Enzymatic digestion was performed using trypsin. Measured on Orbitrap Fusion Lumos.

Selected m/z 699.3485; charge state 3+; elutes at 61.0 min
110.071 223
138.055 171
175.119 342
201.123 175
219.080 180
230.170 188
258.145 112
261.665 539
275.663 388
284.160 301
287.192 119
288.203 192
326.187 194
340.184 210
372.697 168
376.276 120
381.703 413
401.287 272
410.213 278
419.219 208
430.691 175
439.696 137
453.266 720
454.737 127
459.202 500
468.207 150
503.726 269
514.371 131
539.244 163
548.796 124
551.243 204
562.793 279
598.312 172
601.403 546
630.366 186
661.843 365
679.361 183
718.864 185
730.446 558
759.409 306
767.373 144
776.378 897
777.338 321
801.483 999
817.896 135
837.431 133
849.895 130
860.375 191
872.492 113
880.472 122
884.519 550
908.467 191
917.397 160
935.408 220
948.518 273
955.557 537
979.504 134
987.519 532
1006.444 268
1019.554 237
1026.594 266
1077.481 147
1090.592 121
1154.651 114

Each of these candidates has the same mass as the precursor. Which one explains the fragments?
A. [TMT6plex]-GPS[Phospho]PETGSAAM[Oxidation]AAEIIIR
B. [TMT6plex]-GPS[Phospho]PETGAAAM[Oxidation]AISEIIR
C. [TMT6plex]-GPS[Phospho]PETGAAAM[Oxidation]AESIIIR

C; [TMT6plex]-GPS[Phospho]PETGAAAM[Oxidation]AESIIIR. Matched b and y ion counts: 8 for A, 14 for B and 16 for C.

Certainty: confident
Ions assigned: {"801.483": "y7", "453.266": "b3-H3PO4", "730.446": "y6", "884.519": "y8-CH4SO", "601.403": "y5", "955.557": "y9-CH4SO", "175.119": "y1", "777.338": "b5", "948.518": "y8", "401.287": "y3", "1006.444": "b8", "1026.594": "y10-CH4SO", "1019.554": "y9", "935.408": "b7", "551.243": "b3", "288.203": "y2", "908.467": "b8-H3PO4", "860.375": "b6-H2O", "230.170": "whole tag", "679.361": "b5-H3PO4", "917.397": "b7-H2O", "1077.481": "b9", "979.504": "b9-H3PO4", "837.431": "b7-H3PO4", "514.371": "y4", "1090.592": "y10", "287.192": "b1", "1154.651": "y12-CH4SO"}